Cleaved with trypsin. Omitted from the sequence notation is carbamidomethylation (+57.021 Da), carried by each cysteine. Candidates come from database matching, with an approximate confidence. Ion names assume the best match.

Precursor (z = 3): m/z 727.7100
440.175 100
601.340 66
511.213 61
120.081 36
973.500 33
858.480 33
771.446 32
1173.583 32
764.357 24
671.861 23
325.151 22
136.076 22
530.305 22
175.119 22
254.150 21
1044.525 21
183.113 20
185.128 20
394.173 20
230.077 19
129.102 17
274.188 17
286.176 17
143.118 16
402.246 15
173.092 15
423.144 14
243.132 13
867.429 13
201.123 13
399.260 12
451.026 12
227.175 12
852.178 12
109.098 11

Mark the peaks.
175.12: y1 +R; 274.19: y2 +V; 402.25: y3 +Q; 530.31: y4 +Q; 601.34: y5 +A; 771.45: y7 +GL; 858.48: y8 +S; 973.50: y9 +D; 1173.58: y11 +EA; 325.15: b3 +[-17.0265]-QVN; 440.18: b4 +D; 511.21: b5 +A; 423.14: b4-NH3; 764.36: b8-H2O; 183.11: a2; 173.09: int(TA); 185.13: int(AL); 201.12: int(VT); 227.18: int(LI); 230.08: int(ND); 243.13: int(IE); 286.18: int(TAL); 399.26: int(TALI)

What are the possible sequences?
[-17.0265]-QVNDAVTALIEADSGLAQQVR (firm, 99%)

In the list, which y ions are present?
y1, y2, y3, y4, y5, y7, y8, y9 and y11.

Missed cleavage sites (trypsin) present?
It has none.